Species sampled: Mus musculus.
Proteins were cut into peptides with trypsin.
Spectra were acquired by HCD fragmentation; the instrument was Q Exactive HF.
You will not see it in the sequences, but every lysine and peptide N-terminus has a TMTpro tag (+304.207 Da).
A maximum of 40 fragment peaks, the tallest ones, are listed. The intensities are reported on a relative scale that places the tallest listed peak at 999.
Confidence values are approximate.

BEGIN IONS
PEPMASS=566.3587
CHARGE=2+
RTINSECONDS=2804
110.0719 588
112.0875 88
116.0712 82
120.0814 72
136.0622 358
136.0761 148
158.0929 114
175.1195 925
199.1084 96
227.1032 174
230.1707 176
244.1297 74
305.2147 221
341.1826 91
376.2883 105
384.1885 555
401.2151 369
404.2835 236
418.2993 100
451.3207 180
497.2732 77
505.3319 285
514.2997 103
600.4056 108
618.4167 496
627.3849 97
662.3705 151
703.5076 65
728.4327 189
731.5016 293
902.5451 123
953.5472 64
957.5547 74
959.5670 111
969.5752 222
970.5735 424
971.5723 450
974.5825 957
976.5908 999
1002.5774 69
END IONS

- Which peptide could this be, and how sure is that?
  VTLLPER
P(correct): 0.98

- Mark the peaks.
  112.0875 → R-NH3 immonium
158.0929 → y1-NH3+
175.1195 → y1+
305.2147 → cleaved tag
376.2883 → a1+
384.1885 → y3-NH3+
401.2151 → y3+
404.2835 → b1+
497.2732 → y4-NH3+
505.3319 → b2+
514.2997 → y4+
600.4056 → b3-H2O+
618.4167 → b3+
627.3849 → y5+
703.5076 → a4+
728.4327 → y6+
731.5016 → b4+

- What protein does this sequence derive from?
  Protein Niban 1 (Niban1, Q3UW53), residues 412 to 418.